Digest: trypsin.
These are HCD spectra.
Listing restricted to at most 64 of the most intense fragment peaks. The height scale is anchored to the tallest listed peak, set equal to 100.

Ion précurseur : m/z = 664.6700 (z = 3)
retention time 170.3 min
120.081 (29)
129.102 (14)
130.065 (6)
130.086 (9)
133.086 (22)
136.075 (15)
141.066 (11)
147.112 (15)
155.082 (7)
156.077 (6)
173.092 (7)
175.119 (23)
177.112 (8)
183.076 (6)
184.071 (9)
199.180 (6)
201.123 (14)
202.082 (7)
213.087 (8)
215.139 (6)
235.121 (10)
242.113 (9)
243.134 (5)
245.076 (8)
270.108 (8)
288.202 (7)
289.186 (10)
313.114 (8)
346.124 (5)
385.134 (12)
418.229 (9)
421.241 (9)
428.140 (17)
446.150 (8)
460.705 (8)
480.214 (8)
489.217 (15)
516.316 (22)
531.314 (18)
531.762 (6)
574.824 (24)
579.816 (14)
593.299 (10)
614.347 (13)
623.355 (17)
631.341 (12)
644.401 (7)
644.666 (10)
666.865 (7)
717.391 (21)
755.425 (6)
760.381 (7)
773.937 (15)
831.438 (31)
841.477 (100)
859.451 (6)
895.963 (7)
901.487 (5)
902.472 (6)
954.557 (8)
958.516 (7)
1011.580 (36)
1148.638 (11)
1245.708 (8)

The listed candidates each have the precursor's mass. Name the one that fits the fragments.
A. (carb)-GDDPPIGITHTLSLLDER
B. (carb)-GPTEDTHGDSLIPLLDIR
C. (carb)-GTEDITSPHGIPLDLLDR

The answer is C. The b and y ion matches total 2 for A, 3 for B and 18 for C.

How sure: near certain, 99%
Fragment matches: 841.477 y7+; 1011.580 y9+; 831.438 y15++; 574.824 y10++; 175.119 y1+; 516.316 y4+; 717.391 y13++; 428.140 b4-H2O+; 623.355 y11++; 773.937 y14++; 614.347 y11-H2O++; 631.341 y5+; 1148.638 y10+; 184.071 b2-H2O+; 421.241 y7++; 1245.708 y11+; 313.114 b3-H2O+; 446.150 b4+; 954.557 y8+; 245.076 int(ED); 666.865 y12++; 895.963 y16++; 202.082 b2+; 215.139 int(IT); 346.124 int(TED)